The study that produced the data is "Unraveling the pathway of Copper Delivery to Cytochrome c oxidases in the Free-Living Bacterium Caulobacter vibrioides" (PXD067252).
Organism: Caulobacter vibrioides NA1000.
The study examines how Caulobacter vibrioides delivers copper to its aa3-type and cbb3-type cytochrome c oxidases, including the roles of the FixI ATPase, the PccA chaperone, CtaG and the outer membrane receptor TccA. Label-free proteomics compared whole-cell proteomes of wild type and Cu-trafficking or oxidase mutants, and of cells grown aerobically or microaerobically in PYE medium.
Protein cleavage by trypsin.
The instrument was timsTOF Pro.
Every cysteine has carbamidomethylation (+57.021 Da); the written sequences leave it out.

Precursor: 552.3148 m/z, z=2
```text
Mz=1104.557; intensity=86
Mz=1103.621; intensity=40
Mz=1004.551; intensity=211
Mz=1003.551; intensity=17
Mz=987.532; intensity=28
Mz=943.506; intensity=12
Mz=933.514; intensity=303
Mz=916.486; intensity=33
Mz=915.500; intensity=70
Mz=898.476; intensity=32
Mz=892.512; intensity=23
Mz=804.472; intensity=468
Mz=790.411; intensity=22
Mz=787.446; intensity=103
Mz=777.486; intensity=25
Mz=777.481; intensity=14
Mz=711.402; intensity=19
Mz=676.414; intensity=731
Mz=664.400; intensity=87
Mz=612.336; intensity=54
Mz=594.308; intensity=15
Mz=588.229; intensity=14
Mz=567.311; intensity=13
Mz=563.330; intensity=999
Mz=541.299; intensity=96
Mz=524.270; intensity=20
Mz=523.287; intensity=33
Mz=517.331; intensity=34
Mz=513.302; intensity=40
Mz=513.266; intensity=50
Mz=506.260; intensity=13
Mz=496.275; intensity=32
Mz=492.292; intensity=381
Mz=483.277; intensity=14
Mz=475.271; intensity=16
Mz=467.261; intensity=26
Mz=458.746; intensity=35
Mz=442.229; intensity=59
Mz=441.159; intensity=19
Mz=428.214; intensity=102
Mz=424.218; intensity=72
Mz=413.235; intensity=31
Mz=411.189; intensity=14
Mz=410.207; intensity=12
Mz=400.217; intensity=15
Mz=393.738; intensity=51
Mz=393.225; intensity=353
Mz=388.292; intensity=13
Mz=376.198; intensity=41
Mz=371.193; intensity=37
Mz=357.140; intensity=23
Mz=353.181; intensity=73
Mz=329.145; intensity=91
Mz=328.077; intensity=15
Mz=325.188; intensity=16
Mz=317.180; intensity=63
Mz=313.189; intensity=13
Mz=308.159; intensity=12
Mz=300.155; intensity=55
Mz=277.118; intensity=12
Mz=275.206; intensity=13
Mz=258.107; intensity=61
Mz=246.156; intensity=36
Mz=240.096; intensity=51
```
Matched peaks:
y2 +AR: 246.156
y3 +F: 393.225
y4 +V: 492.292
y5 +A: 563.330
y6 +L: 676.414
y7 +Q: 804.472
y8 +E: 933.514
y8²⁺: 467.261
y9 +A: 1004.551
b3 +VAE: 300.155
b4 +Q: 428.214
b5 +L: 541.299
b6 +A: 612.336
b7 +V: 711.402
y3-NH3: 376.198
y4-NH3: 475.271
y7-NH3: 787.446
y8-H2O: 915.500
y8-NH3: 916.486
y8-NH3²⁺: 458.746
y9-NH3: 987.532
b4-H2O: 410.207
b4-NH3: 411.189
b5-H2O: 523.287
b5-NH3: 524.270
a4: 400.217
a5: 513.302
parent: 1103.621
int EQ-H2O: 240.096
int EQ: 258.107
int QLA: 313.189
int AEQ: 329.145
int EQL-H2O: 353.181
int EQL: 371.193
int AEQL: 442.229
Peptide matches: {"VAEQLAVFAR": "99%"}
Modified residues: none | Formula: C50H82N14O14 | Precursor mass error: +1.4 ppm | Explained intensity: 85% | Cleavages seen: 8 of 9 | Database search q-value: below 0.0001 | Residues whose order the peaks leave open: A9-R10